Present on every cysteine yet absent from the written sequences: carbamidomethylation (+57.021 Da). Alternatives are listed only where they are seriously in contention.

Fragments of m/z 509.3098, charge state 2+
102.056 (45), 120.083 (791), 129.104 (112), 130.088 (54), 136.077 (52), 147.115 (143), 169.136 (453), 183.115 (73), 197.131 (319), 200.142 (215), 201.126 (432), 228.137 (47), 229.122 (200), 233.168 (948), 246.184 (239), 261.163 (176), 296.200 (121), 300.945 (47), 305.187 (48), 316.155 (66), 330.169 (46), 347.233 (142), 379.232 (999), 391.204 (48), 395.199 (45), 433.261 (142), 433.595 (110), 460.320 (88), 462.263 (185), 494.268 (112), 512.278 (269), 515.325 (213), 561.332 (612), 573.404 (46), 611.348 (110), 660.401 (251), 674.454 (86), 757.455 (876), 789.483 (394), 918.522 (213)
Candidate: FLPVVSEVK
Estimated probability: 99%
Elemental formula: C49H80N10O13 | Monoisotopic mass: 1016.5906 Da | Share of listed intensity explained: 71% | Bonds covered: 6 of 8 | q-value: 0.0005
Explained peaks: 147.115 y1 +K; 246.184 y2 +V; 462.263 y4 +SE; 561.332 y5 +V; 660.401 y6 +V; 757.455 y7 +P; 379.232 y7^2; 261.163 b2 +FL; 129.104 y1-H2O; 130.088 y1-NH3; 233.168 a2; 169.136 internal PV-CO; 197.131 internal PV; 296.200 internal PVV; 316.155 internal VSE; 512.278 internal PVVSE; 611.348 internal PVVSEV; 102.056 immonium E; 120.083 immonium F
Probably mixed in: VEDTLLSLK (2+, m/z 509.30): 229.122 b2; 347.233 y3; 460.320 y4; 573.404 y5; 674.454 y6; 789.483 y7; 918.522 y8

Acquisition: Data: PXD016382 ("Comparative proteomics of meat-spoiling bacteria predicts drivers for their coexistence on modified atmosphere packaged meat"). Conditions of this sample: material: bacterial cells; medium: meat simulation medium; time: exponential growth phase. Digest: trypsin. Data were collected with HCD fragmentation on Q Exactive HF-X.